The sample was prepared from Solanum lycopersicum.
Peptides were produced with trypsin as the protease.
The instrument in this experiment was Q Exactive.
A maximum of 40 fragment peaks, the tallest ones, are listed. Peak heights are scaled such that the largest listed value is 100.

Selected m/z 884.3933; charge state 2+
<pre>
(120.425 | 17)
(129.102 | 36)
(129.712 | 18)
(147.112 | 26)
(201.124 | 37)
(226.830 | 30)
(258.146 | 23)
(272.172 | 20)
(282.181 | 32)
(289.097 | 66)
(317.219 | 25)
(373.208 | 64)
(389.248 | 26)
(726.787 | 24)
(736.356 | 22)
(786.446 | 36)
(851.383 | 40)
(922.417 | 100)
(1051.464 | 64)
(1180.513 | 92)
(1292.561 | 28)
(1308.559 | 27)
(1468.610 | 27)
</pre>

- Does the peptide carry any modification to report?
  Yes, carbamidomethylation on C4.

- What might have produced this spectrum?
  LSVC(cam)QEEADSEMIEK 99%

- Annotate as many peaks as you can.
  y8 at 922.417; y10 at 1180.513; internal-C(cam)Q at 289.097; y9 at 1051.464; y7 at 851.383; b2 at 201.124; y1-H2O at 129.102; b3-H2O at 282.181; y11 at 1308.559; y12 at 1468.610; y1 at 147.112; y2-H2O at 258.146; y6 at 736.356

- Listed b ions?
  b2.

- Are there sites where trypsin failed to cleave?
  There are none.